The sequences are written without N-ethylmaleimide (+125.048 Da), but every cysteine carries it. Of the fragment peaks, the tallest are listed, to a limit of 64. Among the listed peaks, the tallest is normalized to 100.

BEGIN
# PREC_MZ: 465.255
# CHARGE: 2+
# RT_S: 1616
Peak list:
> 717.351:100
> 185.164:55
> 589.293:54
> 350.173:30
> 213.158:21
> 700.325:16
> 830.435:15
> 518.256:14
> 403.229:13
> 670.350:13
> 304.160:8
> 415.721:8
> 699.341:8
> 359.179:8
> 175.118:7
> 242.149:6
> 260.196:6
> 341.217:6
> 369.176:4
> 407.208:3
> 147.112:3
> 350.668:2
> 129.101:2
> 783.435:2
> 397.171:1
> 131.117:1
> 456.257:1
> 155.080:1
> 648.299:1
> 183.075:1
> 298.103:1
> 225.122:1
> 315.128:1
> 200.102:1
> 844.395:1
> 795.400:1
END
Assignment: VLQADVER, very strong, 99%
Modified residues: none; Explained intensity: 90%; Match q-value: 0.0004; From protein: Uncharacterized protein (FGENESH: predicted gene_16.134, A0A0K3CRC0); Residues whose order the peaks leave open: none
Labelled peaks:
  175.12 y1
  185.16 a2
  200.10 int. QA
  213.16 b2
  242.15 int. LQ
  304.16 y2
  315.13 int. QAD
  341.22 b3
  350.17 y6-H2O^2
  350.67 y6-NH3^2
  359.18 y6^2
  403.23 y3
  407.21 y7-NH3^2
  415.72 y7^2
  518.26 y4
  589.29 y5
  699.34 y6-H2O
  700.33 y6-NH3
  717.35 y6
  830.44 y7

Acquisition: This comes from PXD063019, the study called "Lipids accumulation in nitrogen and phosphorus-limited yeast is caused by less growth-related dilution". Organisms in this study: Yarrowia lipolytica and Rhodotorula toruloides. The sample: strain: IFO0880; material: cells; method: label-free data-dependent acquisition, Orbitrap Fusion Lumos. The protease here was trypsin. Dissociation method: HCD.